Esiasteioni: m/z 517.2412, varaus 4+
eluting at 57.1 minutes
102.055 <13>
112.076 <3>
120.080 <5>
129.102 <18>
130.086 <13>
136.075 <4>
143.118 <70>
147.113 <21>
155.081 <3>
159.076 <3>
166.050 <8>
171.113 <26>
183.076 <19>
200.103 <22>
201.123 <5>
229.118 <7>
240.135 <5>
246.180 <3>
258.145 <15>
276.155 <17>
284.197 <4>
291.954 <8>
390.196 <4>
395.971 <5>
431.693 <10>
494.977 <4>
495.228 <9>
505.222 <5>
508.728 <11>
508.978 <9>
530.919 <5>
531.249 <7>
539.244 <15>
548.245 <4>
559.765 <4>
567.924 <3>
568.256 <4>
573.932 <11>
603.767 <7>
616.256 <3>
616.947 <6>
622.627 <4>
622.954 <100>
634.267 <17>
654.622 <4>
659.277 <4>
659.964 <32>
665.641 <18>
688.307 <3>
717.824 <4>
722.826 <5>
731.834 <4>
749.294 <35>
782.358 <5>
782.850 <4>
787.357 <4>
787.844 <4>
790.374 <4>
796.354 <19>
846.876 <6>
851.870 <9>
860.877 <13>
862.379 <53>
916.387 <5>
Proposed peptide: AQFERDLQ[Deamidated]GRDEQSEEK
Match confidence: fairly confident
Competing matches: AQFERDLQGRDEQ[Deamidated]SEEK [doubtful]
Too few site-determining ions to place the modification firmly.
PTMs: deamidation on Q8
Molecular formula: C84H132N26O35
Monoisotopic mass: 2064.9348 Da
From protein: Myosin-9 (MYH9, P35579)
Stretches of unproven order: D6-L7, G9-E15
Fragment assignments (first sequence): y1 = 147.113; y2 = 276.155; y9^2 = 539.244; y10^2 = 603.767; y12^2 = 717.824; y13^3 = 530.919; y14^3 = 573.932; y15^3 = 622.954; y16^3 = 665.641; b2 = 200.103; y1-H2O = 129.102; y1-NH3 = 130.086; y2-H2O = 258.145; y13-NH3^2 = 787.357; b2-NH3 = 183.076; internal-FERD = 548.245; immonium E = 102.055; immonium F = 120.080; y13^3 isotope = 531.249

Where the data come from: Species sampled: Homo sapiens. Recorded for this sample: material: colorectal tissue, microdissected cells (FFPE); clinical group: adenoma. The proteins had been digested by trypsin. Precursors were fragmented using HCD.